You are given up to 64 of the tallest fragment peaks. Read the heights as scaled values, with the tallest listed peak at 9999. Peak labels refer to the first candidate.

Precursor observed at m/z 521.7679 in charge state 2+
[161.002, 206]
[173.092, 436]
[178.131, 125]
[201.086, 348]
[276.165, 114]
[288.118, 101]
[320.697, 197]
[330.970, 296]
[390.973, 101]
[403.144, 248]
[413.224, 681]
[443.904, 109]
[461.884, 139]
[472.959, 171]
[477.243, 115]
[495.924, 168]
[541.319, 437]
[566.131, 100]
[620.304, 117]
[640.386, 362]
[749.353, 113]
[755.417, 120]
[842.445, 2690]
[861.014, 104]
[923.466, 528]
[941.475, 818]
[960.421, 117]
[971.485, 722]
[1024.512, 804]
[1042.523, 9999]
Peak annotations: y2 = 276.165 | y3 = 413.224 | y4 = 541.319 | y5 = 640.386 | y5^2 = 320.697 | y6 = 755.417 | y7 = 842.445 | y8 = 971.485 | b2 = 201.086 | b3 = 288.118 | b4 = 403.144 | b8 = 923.466 | y8-H2O^2 = 477.243 | b7-H2O = 749.353 | a2 = 173.092 | parent = 1042.523
Proposed sequence: AESDVKHRT
Est. probability: 99%
Mods: none | Bonds covered: 8 of 8 | Protein: DNA primase small subunit (PRIM1, P49642)

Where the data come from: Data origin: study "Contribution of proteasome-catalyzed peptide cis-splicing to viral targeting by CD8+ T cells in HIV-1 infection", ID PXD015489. The sample was taken from Homo sapiens. Conditions of this sample: strain: C8166; material: T cell line cells; treatment: uninfected; extract: HLA class I-bound peptides (W6/32 immunoprecipitation). These peptides were analyzed without prior protease digestion. Instrument used: Orbitrap Fusion Lumos.